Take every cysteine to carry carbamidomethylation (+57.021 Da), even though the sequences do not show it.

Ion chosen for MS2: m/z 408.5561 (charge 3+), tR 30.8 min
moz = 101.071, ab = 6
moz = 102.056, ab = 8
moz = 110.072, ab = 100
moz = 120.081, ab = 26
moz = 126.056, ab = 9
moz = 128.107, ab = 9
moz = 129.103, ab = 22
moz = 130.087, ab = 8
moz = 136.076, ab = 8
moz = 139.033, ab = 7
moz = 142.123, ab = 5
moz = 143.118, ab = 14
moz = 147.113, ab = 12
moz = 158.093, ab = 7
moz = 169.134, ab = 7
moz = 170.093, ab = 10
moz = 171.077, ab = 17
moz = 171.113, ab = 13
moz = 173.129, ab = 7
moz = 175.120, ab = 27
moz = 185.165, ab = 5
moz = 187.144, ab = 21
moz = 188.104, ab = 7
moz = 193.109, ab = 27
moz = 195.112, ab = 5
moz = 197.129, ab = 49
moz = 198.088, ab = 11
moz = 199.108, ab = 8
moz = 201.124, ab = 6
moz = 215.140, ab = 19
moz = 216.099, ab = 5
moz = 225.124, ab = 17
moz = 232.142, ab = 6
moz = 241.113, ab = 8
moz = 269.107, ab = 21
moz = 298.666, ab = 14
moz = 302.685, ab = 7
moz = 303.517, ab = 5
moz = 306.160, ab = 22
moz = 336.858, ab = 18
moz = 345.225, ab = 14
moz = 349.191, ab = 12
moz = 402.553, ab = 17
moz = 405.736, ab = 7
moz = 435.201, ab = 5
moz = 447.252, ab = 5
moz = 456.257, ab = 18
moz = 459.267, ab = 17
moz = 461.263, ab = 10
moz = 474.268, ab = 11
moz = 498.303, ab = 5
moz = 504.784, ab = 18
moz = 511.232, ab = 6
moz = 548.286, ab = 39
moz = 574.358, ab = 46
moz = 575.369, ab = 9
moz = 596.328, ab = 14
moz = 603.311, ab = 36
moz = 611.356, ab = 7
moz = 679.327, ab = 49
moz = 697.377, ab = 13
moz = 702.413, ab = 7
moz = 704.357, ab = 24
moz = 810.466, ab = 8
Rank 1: QSPTLTHNLGR (confident, 99%)
Modified residues: none | Calculated mass: 1222.6418 Da | Explained intensity: 34% | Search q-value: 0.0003 | Source protein: 2-oxoglutarate dehydrogenase E1 component (odhA, A0ABT6TET2) | Order not shown by the fragments: Q1-S2
Annotated peaks: y_1 +R 175.120, y_2 +G 232.142, y_3 +L 345.225, y_4 +N 459.267, y_5 +H 596.328, y_5++ 298.666, y_6 +T 697.377, y_6++ 349.191, y_7 +L 810.466, y_7++ 405.736, y_8++ +T 456.257, y_9++ +P 504.784, y_9+++ 336.858, b_2 +QS 216.099, y_1-NH3 158.093, y_8-H2O++ 447.252, b_2-H2O 198.088, a_1 101.071, a_2 188.104, parent-H2O+++ 402.553, imm(H) 110.072

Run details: The sample was obtained from Cohnella sp. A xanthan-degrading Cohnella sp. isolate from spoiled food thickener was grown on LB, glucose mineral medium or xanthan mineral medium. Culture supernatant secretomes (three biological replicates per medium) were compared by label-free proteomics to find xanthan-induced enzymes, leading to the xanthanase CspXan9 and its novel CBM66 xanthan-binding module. Sample details: strain: 56 VKM B-36720; genome: JAZDQE000000000; material: culture supernatant (secretome); extract: in-gel tryptic digest. Digestion enzyme: trypsin. MS2 spectra: HCD, acquired on Q Exactive HF.